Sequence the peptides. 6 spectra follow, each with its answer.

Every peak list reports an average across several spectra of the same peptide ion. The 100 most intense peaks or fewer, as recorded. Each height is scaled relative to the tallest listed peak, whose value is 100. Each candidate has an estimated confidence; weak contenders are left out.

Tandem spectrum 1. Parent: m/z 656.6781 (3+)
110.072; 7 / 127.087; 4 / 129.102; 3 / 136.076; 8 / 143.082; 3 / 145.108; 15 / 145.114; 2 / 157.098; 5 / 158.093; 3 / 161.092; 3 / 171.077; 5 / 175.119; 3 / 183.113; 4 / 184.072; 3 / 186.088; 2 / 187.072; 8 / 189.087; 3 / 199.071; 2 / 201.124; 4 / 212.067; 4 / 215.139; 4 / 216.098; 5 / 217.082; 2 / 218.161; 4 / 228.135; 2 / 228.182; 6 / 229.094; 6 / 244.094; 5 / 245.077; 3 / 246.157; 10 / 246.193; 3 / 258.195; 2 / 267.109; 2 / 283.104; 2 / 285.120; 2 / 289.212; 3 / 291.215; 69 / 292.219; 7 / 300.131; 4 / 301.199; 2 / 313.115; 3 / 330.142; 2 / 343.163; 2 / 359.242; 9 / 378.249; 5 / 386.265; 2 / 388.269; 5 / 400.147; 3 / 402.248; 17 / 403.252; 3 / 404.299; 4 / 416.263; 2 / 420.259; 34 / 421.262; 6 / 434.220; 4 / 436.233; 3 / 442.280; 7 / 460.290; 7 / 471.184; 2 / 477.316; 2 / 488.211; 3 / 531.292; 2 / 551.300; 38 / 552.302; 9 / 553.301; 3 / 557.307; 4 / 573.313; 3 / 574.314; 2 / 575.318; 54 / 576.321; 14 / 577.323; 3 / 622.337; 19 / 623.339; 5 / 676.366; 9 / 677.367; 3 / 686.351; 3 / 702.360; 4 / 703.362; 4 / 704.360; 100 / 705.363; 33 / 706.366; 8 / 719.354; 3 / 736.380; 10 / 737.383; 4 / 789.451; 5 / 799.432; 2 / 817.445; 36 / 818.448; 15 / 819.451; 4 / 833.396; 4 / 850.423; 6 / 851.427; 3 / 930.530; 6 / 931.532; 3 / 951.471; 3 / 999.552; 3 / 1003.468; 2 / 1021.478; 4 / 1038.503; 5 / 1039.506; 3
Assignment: (+144.10)-TLTDEILSTNNAMEK(+144.10) (prob. 0.99)
Cleavages seen: 14 of 14
Marked peaks: y1 (291.215), y2 (420.259), y3 (551.300), y4 (622.337), y5 (736.380), y6 (850.423), y7 (951.471), y8 (1038.503), b1 (246.157), b2 (359.242), b3 (460.290), b4 (575.318), b5 (704.360), b6 (817.445), b7 (930.530), y2-H2O (402.248), y5-NH3 (719.354), y6-NH3 (833.396), y8-NH3 (1021.478), b3-H2O (442.280), b4-H2O (557.307), b5-H2O (686.351), b6-H2O (799.432), b8-H2O (999.552), a1 (218.161), a5 (676.366), a6 (789.451), int(NA-CO) (158.093), int(ST-CO) (161.092), int(ST-H2O) (171.077), int(LS-H2O) (183.113), int(NA) (186.088), int(ST) (189.087), int(TD-H2O) (199.071), int(LS) (201.124), int(LT) (215.139), int(TN) (216.098), int(TD) (217.082), int(NN) (229.094), int(DE) (245.077), int(NNA) (300.131), int(TNN) (330.142), whole tag (145.108), y1 isotope (292.219), y2-H2O isotope (403.252), y2 isotope (421.262), y3 isotope (552.302), y3 2nd isotope (553.301), b4 isotope (576.321), b4 2nd isotope (577.323), y4 isotope (623.339), a5 isotope (677.367), b5 isotope (705.363), b5 2nd isotope (706.366), y5 isotope (737.383), b6 isotope (818.448), b6 2nd isotope (819.451), y6 isotope (851.427), b7 isotope (931.532), y8 isotope (1039.506)

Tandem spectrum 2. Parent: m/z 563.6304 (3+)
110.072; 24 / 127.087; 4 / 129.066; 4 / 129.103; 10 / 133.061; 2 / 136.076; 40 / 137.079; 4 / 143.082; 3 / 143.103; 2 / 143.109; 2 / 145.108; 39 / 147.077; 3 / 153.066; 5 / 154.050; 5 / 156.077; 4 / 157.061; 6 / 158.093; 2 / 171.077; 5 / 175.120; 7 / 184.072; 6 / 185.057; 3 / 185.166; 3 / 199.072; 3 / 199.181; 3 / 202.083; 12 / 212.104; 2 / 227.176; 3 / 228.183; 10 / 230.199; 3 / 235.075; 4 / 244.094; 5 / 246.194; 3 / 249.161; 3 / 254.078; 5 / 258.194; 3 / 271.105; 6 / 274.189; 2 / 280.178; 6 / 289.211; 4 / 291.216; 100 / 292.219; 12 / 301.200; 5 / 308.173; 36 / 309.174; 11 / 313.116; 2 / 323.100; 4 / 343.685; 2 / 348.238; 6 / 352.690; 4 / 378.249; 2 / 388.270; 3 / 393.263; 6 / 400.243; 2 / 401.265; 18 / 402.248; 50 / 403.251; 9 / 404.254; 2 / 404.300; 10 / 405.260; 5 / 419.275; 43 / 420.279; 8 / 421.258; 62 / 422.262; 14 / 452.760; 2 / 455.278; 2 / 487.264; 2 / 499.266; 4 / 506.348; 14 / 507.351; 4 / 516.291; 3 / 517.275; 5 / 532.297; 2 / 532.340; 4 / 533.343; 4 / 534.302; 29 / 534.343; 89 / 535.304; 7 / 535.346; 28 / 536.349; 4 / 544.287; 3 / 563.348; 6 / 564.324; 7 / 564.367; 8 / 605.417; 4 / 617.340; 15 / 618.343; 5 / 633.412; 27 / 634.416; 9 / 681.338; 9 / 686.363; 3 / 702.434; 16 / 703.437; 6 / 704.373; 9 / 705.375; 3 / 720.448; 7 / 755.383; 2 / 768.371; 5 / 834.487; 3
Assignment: (+144.10)-YILVSNSSM(+15.99)DQK(+144.10) (prob. 0.99)
Cleavages seen: 11 of 11
Marked peaks: y1 (291.216), y2 (419.275), y3 (534.302), y4 (681.338), y5 (768.371), b1 (308.173), b2 (421.258), b3 (534.343), b4 (633.412), b5 (720.448), b6 (834.487), y1-NH3 (274.189), y2-H2O (401.265), y2-NH3 (402.248), y3-H2O (516.291), y3-NH3 (517.275), y4-CH4SO (617.340), y5-CH4SO (704.373), b5-H2O (702.434), a1 (280.178), a2 (393.263), a3 (506.348), a4 (605.417), int(SN-H2O) (184.072), int(IL-CO) (199.181), int(SN) (202.083), int(IL) (227.176), int(SM(+15.99)) (235.075), int(DQ) (244.094), Imm-Y (136.076), whole tag (145.108), Imm-Y isotope (137.079), y1 isotope (292.219), b1 isotope (309.174), y2-NH3 isotope (403.251), y2-NH3 2nd isotope (404.254), y2 isotope (420.279), b2 isotope (422.262), a3 isotope (507.351), y3 isotope (535.304), b3 isotope (535.346), b3 2nd isotope (536.349), y4-CH4SO isotope (618.343), b4 isotope (634.416), b5-H2O isotope (703.437), y5-CH4SO isotope (705.375)

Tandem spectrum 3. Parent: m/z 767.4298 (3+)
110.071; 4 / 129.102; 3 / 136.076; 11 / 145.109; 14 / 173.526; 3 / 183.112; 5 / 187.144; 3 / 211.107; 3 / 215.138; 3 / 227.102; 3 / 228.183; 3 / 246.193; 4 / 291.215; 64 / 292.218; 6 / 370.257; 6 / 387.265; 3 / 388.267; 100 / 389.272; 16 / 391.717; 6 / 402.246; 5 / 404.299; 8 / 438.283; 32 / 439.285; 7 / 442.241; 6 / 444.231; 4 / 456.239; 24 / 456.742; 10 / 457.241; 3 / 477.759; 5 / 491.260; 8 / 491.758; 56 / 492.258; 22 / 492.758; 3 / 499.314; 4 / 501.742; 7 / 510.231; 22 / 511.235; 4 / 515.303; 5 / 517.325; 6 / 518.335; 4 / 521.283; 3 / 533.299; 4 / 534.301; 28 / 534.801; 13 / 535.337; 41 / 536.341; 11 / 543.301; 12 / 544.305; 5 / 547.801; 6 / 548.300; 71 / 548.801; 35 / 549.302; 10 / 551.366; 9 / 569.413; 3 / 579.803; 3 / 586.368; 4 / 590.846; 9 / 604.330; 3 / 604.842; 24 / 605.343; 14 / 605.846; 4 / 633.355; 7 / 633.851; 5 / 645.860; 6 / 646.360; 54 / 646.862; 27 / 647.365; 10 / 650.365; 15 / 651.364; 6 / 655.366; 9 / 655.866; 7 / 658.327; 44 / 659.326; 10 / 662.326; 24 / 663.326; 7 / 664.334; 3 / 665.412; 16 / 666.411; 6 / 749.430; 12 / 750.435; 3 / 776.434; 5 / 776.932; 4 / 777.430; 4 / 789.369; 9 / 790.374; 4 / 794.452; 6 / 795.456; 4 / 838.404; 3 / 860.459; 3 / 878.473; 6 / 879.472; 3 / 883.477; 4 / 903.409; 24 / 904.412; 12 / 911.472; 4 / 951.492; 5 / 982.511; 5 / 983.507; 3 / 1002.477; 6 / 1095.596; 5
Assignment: (+144.10)-YSDK(+144.10)EALITLEVDFPK(+144.10) (prob. 0.99)
Cleavages seen: 13 of 15
Marked peaks: y1 (291.215), y2 (388.267), y3 (535.337), y4 (650.365), y5 (749.430), y6 (878.473), b3 (510.231), b4++ (391.717), b5 (911.472), b5++ (456.239), b6 (982.511), b6++ (491.758), b7 (1095.596), b7++ (548.300), b8++ (604.842), b9++ (655.366), b11++ (776.434), b13++ (883.477), y2-H2O (370.257), y3-H2O (517.325), y6-H2O (860.459), b9-H2O++ (646.360), int(IT-CO) (187.144), int(IT) (215.138), int(K(+144.10)E) (402.246), int(K(+144.10)EAL) (586.368), Imm-Y (136.076), whole tag (145.109), y1 isotope (292.218), y2 isotope (389.272), b5++ isotope (456.742), b5++ 2nd isotope (457.241), b6++ isotope (492.258), b6++ 2nd isotope (492.758), b3 isotope (511.235), y3-H2O isotope (518.335), y3 isotope (536.341), b7++ isotope (548.801), b7++ 2nd isotope (549.302), b8++ isotope (605.343), b8++ 2nd isotope (605.846), b9-H2O++ isotope (646.862), b9-H2O++ 2nd isotope (647.365), y4 isotope (651.364), b9++ isotope (655.866), y5 isotope (750.435), b11++ isotope (776.932), b11++ 2nd isotope (777.430), y6 isotope (879.472), b6 isotope (983.507)

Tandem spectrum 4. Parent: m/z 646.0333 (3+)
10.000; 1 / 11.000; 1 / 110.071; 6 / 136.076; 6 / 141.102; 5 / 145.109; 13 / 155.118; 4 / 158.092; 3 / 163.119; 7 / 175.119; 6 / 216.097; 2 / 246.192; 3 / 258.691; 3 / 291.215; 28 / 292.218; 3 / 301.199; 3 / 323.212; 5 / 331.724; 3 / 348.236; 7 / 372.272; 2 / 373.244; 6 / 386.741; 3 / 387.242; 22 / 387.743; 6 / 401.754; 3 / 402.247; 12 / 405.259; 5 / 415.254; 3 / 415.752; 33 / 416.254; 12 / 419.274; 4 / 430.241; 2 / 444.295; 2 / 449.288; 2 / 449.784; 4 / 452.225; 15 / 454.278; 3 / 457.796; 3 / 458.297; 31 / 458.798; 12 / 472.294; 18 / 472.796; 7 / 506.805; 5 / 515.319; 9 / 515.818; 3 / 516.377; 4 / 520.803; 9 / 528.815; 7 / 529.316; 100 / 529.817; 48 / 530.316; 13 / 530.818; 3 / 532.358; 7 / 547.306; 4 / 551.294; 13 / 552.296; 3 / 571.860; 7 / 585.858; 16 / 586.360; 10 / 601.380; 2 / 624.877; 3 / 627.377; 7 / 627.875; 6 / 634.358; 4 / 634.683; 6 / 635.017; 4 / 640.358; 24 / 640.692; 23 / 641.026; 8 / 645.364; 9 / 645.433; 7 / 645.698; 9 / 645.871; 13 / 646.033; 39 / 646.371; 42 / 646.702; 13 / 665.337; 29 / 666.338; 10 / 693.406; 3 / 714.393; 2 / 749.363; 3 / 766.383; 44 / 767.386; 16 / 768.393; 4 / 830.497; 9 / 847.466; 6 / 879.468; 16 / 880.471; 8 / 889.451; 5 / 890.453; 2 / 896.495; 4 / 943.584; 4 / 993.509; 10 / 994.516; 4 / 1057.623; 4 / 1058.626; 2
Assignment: (+144.10)-VK(+144.10)EQGLNITNVYNR (prob. 0.99)
Cleavages seen: 11 of 13
Marked peaks: y1 (175.119), y3 (452.225), y4 (551.294), y5 (665.337), y6 (766.383), y7 (879.468), y8 (993.509), b2 (516.377), b2++ (258.691), b3++ (323.212), b4++ (387.242), b5 (830.497), b5++ (415.752), b6 (943.584), b6++ (472.294), b7 (1057.623), b7++ (529.316), b8++ (585.858), b10++ (693.406), y1-NH3 (158.092), y6-NH3 (749.363), b7-NH3++ (520.803), b9-H2O++ (627.377), p-NH3+++ (640.358), p+++ (646.033), int(TN) (216.097), int(K(+144.10)E) (402.247), Imm-Y (136.076), whole tag (145.109), b4++ isotope (387.743), b5++ isotope (416.254), b6++ isotope (472.796), b7++ isotope (529.817), b7++ 2nd isotope (530.316), b7++ 3rd isotope (530.818), y4 isotope (552.296), b8++ isotope (586.360), b9-H2O++ isotope (627.875), p-NH3+++ isotope (640.692), p-NH3+++ 2nd isotope (641.026), p+++ isotope (646.371), p+++ 2nd isotope (646.702), y5 isotope (666.338), y6 isotope (767.386), y6 2nd isotope (768.393), y7 isotope (880.471), y8 isotope (994.516), b7 isotope (1058.626)

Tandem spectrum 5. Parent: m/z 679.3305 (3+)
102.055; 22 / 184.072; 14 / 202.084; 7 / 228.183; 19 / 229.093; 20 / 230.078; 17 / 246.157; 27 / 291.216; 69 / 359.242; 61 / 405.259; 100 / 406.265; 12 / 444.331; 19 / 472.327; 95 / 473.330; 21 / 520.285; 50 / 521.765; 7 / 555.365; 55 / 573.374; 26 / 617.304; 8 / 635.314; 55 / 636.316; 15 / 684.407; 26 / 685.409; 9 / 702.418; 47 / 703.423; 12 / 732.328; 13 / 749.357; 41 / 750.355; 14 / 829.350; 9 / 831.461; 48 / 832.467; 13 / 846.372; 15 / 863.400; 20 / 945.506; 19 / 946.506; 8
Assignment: (+144.10)-TILTEENNNNNDDNK(+144.10) (prob. 0.99)
Cleavages seen: 13 of 14
Marked peaks: y1 (291.216), y2 (405.259), y3 (520.285), y4 (635.314), y5 (749.357), y6 (863.400), b1 (246.157), b2 (359.242), b3 (472.327), b4 (573.374), b5 (702.418), b6 (831.461), b7 (945.506), y4-H2O (617.304), y6-NH3 (846.372), b4-H2O (555.365), b5-H2O (684.407), a3 (444.331), int(ND-CO) (202.084), int(NN) (229.093), int(ND) (230.078), Imm-E (102.055), y2 isotope (406.265), b3 isotope (473.330), y4 isotope (636.316), b5-H2O isotope (685.409), b5 isotope (703.423), y5 isotope (750.355), b6 isotope (832.467), b7 isotope (946.506)

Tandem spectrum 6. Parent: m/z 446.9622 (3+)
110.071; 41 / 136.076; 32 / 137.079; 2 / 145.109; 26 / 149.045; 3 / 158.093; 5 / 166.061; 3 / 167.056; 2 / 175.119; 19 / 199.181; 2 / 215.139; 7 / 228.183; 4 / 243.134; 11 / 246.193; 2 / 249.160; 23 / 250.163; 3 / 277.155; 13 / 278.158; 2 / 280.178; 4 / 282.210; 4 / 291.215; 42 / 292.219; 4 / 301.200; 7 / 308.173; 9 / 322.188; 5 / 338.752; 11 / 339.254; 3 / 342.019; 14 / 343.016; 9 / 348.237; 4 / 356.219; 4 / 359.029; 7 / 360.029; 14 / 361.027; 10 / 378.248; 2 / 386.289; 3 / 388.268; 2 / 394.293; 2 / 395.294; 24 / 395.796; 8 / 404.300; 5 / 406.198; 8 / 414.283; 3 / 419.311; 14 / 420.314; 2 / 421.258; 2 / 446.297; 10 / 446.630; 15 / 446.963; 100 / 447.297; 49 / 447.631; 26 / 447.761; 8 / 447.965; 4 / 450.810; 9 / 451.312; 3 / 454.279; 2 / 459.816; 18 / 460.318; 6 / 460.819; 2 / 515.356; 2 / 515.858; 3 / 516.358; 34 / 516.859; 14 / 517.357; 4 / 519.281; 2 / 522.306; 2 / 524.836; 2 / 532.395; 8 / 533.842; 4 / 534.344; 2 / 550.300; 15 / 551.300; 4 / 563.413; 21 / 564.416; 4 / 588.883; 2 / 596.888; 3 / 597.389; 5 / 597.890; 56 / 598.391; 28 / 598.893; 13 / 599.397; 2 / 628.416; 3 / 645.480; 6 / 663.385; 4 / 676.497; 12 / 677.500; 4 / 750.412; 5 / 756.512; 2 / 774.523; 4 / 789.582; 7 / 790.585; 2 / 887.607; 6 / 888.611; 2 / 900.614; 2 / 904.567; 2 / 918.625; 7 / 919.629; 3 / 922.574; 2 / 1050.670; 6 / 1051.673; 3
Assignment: (+144.10)-YLEIIK(+144.10)K(+144.10) (prob. 0.99)
Cleavages seen: 6 of 6
Marked peaks: y1 (291.215), y2 (563.413), y2++ (282.210), y3 (676.497), y3++ (338.752), y4 (789.582), y4++ (395.294), y5 (918.625), y5++ (459.816), y6++ (516.358), b1 (308.173), b2 (421.258), b3 (550.300), b4 (663.385), b6++ (524.836), y5-H2O (900.614), y5-H2O++ (450.810), a1 (280.178), a3 (522.306), p+++ (446.963), int(LEI) (356.219), int(EIIK(+144.10)) (628.416), Imm-Y (136.076), whole tag (145.109), Imm-Y isotope (137.079), y1 isotope (292.219), y3++ isotope (339.254), y4++ isotope (395.796), p+++ isotope (447.297), p+++ 2nd isotope (447.631), p+++ 3rd isotope (447.965), y5-H2O++ isotope (451.312), y5++ isotope (460.318), y5++ 2nd isotope (460.819), y6++ isotope (516.859), y6++ 2nd isotope (517.357), b3 isotope (551.300), y2 isotope (564.416), y3 isotope (677.500), y4 isotope (790.585), y5 isotope (919.629)

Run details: The sample was taken from Plasmodium falciparum. The peptide ions were fragmented by HCD.